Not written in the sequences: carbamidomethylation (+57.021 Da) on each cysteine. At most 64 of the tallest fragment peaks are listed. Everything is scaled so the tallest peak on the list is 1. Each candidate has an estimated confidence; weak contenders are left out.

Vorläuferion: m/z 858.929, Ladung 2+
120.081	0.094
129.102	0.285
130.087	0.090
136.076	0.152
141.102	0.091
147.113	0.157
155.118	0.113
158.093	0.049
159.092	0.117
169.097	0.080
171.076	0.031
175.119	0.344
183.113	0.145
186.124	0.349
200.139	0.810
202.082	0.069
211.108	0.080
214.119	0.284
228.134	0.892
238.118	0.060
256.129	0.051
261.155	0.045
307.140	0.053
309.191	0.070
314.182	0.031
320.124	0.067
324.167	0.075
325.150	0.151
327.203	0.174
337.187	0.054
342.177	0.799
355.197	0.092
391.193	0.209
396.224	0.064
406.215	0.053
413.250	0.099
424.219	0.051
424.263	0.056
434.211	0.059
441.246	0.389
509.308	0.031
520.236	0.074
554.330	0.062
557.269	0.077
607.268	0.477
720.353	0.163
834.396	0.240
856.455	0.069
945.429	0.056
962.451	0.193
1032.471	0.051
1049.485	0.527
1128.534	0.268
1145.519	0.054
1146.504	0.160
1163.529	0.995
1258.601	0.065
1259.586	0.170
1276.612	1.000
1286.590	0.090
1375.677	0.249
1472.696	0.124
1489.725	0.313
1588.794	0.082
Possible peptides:
* NINVLNSQNISESER (prob. 0.99)
Modified residues: none
Share of listed intensity explained: 78%
Cleavages seen: 12 of 14
Protein match: DNA primase large subunit (PF3D7_0910900, C0H531)
Residues: 191-205
Measured neutral mass: 1715.843 Da
Peak labels:
120.081	0.094 (?)
129.102	0.285 (?)
130.087	0.090 (?)
136.076	0.152 (?)
141.102	0.091 (?)
147.113	0.157 (?)
155.118	0.113 (?)
158.093	0.049 (y1-NH3)
159.092	0.117 (?)
169.097	0.080 (?)
171.076	0.031 (?)
175.119	0.344 (y1)
183.113	0.145 (?)
186.124	0.349 (NV-CO internal)
200.139	0.810 (a2)
202.082	0.069 (NS internal)
211.108	0.080 (b2-NH3)
214.119	0.284 (NV internal)
228.134	0.892 (b2)
238.118	0.060 (?)
256.129	0.051 (?)
261.155	0.045 (?)
307.140	0.053 (?)
309.191	0.070 (?)
314.182	0.031 (a3)
320.124	0.067 (?)
324.167	0.075 (b3-H2O)
325.150	0.151 (b3-NH3)
327.203	0.174 (INV internal)
337.187	0.054 (?)
342.177	0.799 (b3)
355.197	0.092 (?)
391.193	0.209 (y3)
396.224	0.064 (?)
406.215	0.053 (?)
413.250	0.099 (a4)
424.219	0.051 (b4-NH3)
424.263	0.056 (?)
434.211	0.059 (?)
441.246	0.389 (b4)
509.308	0.031 (?)
520.236	0.074 (y4)
554.330	0.062 (b5)
557.269	0.077 (?)
607.268	0.477 (y5)
720.353	0.163 (y6)
834.396	0.240 (y7)
856.455	0.069 (?)
945.429	0.056 (y8-NH3)
962.451	0.193 (y8)
1032.471	0.051 (?)
1049.485	0.527 (y9)
1128.534	0.268 (?)
1145.519	0.054 (y10-H2O)
1146.504	0.160 (y10-NH3)
1163.529	0.995 (y10)
1258.601	0.065 (y11-H2O)
1259.586	0.170 (y11-NH3)
1276.612	1.000 (y11)
1286.590	0.090 (?)
1375.677	0.249 (y12)
1472.696	0.124 (y13-NH3)
1489.725	0.313 (y13)
1588.794	0.082 (?)

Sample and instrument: The sample material stems from Plasmodium falciparum 3D7. Sample details: strain: 3D7; genotype: PfMed31 HA-tagged; treatment: bait: PfMed31-HA. Digestion of the proteins employed trypsin. Which instrument? Q Exactive.